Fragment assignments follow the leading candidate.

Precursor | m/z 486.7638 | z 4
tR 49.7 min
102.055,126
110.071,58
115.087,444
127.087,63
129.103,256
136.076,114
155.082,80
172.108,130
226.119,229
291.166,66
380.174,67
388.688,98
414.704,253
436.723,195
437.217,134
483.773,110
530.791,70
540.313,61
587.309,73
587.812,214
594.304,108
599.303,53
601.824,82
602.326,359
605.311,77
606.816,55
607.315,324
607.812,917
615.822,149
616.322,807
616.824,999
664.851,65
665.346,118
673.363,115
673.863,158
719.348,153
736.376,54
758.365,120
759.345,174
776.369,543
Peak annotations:
m/z 594.304: y(4)
m/z 665.346: y(5)
m/z 736.376: y(6)
m/z 483.773: b(9)++
m/z 540.313: b(10)++
m/z 719.348: y(6)-NH3
m/z 102.055: E immonium
m/z 136.076: Y immonium
Proposed peptide: AKREEAAPLIEAAYQQR
Confidence in the match: 0.90
Molecular formula: C84H138N26O27
Explained intensity: 10%
Bonds covered: 5 of 16
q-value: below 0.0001
Residues the ladder does not order: A1-L9, Y14-R17

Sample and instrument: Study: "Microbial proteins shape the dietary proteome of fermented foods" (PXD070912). Sample conditions: material: tempeh; extract: SDS lysate, S-Trap tryptic peptides. Proteins were digested with trypsin. Instrument: Orbitrap Exploris 480; fragmentation: HCD.